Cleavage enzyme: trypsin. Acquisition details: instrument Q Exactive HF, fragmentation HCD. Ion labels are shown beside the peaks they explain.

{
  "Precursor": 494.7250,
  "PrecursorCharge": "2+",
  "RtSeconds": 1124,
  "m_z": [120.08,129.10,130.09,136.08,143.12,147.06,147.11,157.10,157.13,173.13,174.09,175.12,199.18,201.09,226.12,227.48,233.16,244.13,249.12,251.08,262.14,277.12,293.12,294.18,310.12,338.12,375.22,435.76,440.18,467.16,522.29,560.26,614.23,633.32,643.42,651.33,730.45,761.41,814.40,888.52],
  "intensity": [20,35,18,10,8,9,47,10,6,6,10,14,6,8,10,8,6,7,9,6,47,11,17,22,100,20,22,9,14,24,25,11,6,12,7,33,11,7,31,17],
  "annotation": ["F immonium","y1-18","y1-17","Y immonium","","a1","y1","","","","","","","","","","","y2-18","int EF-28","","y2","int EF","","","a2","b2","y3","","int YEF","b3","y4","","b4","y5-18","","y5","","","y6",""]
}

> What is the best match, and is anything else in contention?
[Carbamyl]-MYEFLDK, probability 90%

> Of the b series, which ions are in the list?
b2, b3 and b4.

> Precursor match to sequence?
The m/z calculates to 494.7259, so the error is -1.7 ppm.

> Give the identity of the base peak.
The peak at m/z 310.12 is a2: the first 2 residues (MY), charge 1+, minus CO.